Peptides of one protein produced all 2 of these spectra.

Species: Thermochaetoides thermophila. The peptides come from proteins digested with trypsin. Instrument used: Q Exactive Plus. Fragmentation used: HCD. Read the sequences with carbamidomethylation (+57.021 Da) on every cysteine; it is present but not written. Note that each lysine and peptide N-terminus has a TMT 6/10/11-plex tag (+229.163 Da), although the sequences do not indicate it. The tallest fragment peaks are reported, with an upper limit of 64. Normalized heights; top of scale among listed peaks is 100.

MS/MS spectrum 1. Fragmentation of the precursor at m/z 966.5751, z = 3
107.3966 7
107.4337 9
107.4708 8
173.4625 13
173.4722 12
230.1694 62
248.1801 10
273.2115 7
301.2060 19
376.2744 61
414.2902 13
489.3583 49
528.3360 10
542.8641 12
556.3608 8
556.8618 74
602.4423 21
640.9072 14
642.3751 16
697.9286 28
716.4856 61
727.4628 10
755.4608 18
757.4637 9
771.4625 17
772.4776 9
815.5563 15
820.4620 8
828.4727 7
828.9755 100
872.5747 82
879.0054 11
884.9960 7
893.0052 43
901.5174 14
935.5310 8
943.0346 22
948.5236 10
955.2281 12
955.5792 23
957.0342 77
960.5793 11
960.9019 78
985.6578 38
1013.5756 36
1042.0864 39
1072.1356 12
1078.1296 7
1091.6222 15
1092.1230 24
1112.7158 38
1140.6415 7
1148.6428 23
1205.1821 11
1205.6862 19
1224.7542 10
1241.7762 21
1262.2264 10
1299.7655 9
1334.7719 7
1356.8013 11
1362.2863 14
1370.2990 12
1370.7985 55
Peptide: ALNNLKPANFDQQLGVNIIK
Estimated confidence: almost certain, 99%
Lower-ranked matches: none
Labelled peaks: {"y1": 376.2744, "y2": 489.3583, "y3": 602.4423, "y4": 716.4856, "y5": 815.5563, "y6": 872.5747, "y7": 985.6578, "y9": 1241.7762, "y10": 1356.8013, "y15²⁺": 1072.1356, "b1": 301.2060, "b2": 414.2902, "b3": 528.3360, "b4": 642.3751, "b5": 755.4608, "b6": 1112.7158, "b6²⁺": 556.8618, "b8²⁺": 640.9072, "b9²⁺": 697.9286, "b10²⁺": 771.4625, "b11²⁺": 828.9755, "b12²⁺": 893.0052, "b13²⁺": 957.0342, "b14²⁺": 1013.5756, "b15²⁺": 1042.0864, "b16²⁺": 1091.6222, "b17²⁺": 1148.6428, "b18²⁺": 1205.1821, "y9-NH3": 1224.7542, "y14-NH3²⁺": 884.9960, "b11-NH3²⁺": 820.4620, "b13-NH3²⁺": 948.5236, "a1": 273.2115, "a5": 727.4628, "precursor-H2O³⁺": 960.5793, "precursor-NH3³⁺": 960.9019, "cleaved tag": 230.1694, "b16²⁺ iso1": 1092.1230, "b18²⁺ iso1": 1205.6862}

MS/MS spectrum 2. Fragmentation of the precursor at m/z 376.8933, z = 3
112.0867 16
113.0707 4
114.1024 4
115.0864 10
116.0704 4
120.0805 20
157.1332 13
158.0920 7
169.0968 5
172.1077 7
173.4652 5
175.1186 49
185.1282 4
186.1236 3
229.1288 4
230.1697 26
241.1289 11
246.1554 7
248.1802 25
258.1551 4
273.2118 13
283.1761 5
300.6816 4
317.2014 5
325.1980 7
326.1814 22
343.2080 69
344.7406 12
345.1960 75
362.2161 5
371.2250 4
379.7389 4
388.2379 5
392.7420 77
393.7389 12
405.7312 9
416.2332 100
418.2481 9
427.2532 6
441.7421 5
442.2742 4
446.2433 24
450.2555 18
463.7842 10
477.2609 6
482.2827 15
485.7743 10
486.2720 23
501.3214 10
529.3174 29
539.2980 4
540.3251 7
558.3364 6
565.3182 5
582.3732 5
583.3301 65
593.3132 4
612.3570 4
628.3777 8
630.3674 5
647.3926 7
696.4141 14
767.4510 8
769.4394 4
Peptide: N[Deamidated]AITRPAR
Estimated confidence: almost certain, 99%
Lower-ranked matches: none
Labelled peaks: {"y1": 175.1186, "y2": 246.1554, "y3": 343.2080, "y3²⁺": 172.1077, "y5²⁺": 300.6816, "y7²⁺": 392.7420, "b1": 345.1960, "b2": 416.2332, "b3": 529.3174, "b4": 630.3674, "b5²⁺": 393.7389, "y1-NH3": 158.0920, "y2-NH3": 229.1288, "y3-H2O": 325.1980, "y3-NH3": 326.1814, "y4-NH3": 482.2827, "y5-NH3": 583.3301, "y6-NH3": 696.4141, "y7-NH3": 767.4510, "b4-H2O": 612.3570, "b5-NH3": 769.4394, "a1": 317.2014, "a2": 388.2379, "a3": 501.3214, "internal AI-CO": 157.1332, "internal PA": 169.0968, "internal AI": 185.1282, "internal TR": 258.1551, "internal AITR": 442.2742, "R-NH3 immonium": 112.0867, "cleaved tag": 230.1697}

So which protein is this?
Mitochondrial heat shock protein 60-like protein (CTHT_0006080, G0RYB3, Chaetomium thermophilum).

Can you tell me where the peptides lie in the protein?
ALNNLKPANFDQQLGVNIIK (453-472), NAITRPAR (473-480).

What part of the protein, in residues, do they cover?
covered=28; length=575 residues; coverage=5%